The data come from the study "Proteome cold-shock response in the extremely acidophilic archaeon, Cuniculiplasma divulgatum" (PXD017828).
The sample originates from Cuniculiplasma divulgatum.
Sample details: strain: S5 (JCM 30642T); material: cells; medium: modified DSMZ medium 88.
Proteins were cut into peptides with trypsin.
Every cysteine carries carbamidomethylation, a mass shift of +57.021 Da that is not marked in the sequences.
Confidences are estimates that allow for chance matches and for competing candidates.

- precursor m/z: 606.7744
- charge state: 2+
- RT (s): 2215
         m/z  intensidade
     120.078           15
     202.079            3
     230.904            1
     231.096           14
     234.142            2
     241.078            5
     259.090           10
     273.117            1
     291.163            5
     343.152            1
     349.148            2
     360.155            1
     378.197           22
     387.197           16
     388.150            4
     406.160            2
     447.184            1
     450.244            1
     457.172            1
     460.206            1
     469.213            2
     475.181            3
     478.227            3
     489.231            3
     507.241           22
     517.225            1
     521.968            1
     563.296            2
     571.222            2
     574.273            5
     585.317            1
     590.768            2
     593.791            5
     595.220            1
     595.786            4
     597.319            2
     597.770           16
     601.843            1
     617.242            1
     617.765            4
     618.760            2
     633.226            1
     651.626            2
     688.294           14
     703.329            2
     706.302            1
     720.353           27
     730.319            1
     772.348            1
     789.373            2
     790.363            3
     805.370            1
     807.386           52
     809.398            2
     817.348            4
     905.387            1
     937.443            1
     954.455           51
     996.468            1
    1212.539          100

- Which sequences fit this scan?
  EEFSNVESGSK
Estimated probability: 0.99

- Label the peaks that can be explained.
  1212.539 [precursor], 807.386 [y8], 954.455 [y9], 720.353 [y7], 507.241 [y5], 378.197 [y4], 597.770 [precursor-H2O++], 120.078 [immonium F], 688.294 [b6-H2O], 231.096 [a2], 259.090 [b2], 241.078 [b2-H2O], 291.163 [y3], 388.150 [b3-H2O], 817.348 [b7-H2O], 475.181 [b4-H2O], 489.231 [y5-H2O], 790.363 [y8-NH3], 469.213 [y9-NH3++], 234.142 [y2], 789.373 [y8-H2O], 349.148 [internal FSN], 406.160 [b3], 703.329 [y7-NH3], 937.443 [y9-NH3], 706.302 [b6]

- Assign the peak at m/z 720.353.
  m/z 720.353 is identified as y7, representing the last 7 residues (NVESGSK), charge 1+.

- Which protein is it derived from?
  von Willebrand factor type A protein (VWA) (CSP5_0782, A0A1N5U2D6), residues 236 to 246 (not unique: other genes encoding it, 1).

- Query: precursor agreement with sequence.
  The expected m/z is 606.7726, making the error +3.0 ppm.